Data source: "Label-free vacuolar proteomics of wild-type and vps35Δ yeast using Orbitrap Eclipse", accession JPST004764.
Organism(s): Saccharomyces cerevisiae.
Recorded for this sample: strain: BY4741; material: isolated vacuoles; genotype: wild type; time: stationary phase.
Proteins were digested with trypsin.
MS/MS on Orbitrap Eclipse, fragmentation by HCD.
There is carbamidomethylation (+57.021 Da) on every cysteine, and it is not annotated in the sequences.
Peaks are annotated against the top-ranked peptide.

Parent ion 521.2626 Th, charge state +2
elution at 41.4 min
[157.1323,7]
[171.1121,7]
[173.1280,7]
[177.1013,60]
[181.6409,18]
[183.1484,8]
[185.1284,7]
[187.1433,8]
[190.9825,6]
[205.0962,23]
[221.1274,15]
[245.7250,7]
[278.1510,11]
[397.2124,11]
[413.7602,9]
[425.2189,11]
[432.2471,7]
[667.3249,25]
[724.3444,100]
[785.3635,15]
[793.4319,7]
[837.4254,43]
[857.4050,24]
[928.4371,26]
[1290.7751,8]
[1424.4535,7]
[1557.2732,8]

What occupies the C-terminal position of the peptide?
Lysine, symbol K.

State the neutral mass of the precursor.
Take the m/z, subtract 1.00728, multiply what remains by 2, and you get 1040.511 Da.

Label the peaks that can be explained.
internal LG 171.1121; a2 177.1013; b2 205.0962; y2 278.1510; y3 425.2189; y6 667.3249; y7 724.3444; y8 837.4254

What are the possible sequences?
{"GFLGGNAFMK": "99%"}

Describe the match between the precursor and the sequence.
From the calculated m/z, 521.2629, an error of -0.7 ppm follows.

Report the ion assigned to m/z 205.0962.
m/z 205.0962 is b2: the first 2 residues (GF), charge 1+.